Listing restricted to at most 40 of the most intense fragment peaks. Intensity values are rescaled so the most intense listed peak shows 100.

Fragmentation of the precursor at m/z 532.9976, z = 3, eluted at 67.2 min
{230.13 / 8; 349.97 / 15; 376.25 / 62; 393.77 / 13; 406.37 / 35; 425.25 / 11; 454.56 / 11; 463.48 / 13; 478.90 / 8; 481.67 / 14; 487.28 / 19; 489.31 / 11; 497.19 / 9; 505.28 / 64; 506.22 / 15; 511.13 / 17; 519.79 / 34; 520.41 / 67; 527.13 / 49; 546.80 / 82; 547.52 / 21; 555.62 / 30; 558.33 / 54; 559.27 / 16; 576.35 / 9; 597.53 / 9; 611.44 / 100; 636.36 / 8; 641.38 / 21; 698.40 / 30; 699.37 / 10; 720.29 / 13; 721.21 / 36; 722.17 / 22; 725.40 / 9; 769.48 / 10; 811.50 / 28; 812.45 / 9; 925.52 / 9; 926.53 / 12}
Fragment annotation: 349.97 is b5^2+, 376.25 is y1, 393.77 is y5^2+, 406.37 is b6^2+, 478.90 is y7^2+, 487.28 is y2-18, 505.28 is y2, 506.22 is y2 M+1, 527.13 is parent-18^3+, 546.80 is b9^2+, 558.33 is y3-18, 576.35 is y3, 611.44 is b10^2+, 641.38 is b4, 698.40 is b5, 699.37 is b5 M+1, 811.50 is b6, 812.45 is b6 M+1
Assignment: [+229.1629]-QGLLGIN[-17.0265]IAEK[+229.1629] - 0.60; else something else - 0.40

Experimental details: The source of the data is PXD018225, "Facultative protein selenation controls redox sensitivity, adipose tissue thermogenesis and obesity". Taxonomy: Mus musculus. Peptides were produced with trypsin as the protease. Acquired on LTQ Orbitrap Velos with CID. Low-resolution MS/MS; allow 0.5 m/z on fragment masses.